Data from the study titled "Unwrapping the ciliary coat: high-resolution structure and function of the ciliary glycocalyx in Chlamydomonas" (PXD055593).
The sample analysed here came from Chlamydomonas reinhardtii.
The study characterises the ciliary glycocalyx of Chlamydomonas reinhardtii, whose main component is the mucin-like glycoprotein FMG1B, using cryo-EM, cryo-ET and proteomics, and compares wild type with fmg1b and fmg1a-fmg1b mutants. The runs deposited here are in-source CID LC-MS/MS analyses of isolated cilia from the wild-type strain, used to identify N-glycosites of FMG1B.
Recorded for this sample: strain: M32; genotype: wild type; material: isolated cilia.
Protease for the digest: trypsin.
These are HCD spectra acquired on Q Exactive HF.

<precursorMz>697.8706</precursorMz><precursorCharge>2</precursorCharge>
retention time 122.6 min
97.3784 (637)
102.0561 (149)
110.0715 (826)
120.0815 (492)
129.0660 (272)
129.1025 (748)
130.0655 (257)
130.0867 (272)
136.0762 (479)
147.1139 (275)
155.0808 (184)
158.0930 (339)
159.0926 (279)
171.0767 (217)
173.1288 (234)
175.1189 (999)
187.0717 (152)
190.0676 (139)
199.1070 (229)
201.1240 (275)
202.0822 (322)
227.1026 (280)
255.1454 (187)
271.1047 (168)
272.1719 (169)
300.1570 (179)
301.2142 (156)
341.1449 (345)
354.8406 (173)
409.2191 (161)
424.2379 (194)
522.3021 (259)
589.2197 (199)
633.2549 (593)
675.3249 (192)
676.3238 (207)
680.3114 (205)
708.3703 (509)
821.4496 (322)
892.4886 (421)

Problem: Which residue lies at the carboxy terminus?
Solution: Arginine (R).

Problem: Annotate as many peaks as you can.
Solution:
175.12  y1 +R
409.22  y3 +FS
522.30  y4 +I
708.37  y6 +GE
821.45  y7 +I
892.49  y8 +A
201.12  b2 +IS
158.09  y1-NH3
173.13  a2
300.16  int. IGE
102.06  immonium E
120.08  immonium F

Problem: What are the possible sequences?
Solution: ISNSTAIGEIFSR [0.99]

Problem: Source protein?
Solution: Tubulin alpha-2 chain (TUBA2, P09205), residues 378 to 390; number of other genes with the same peptide: 1.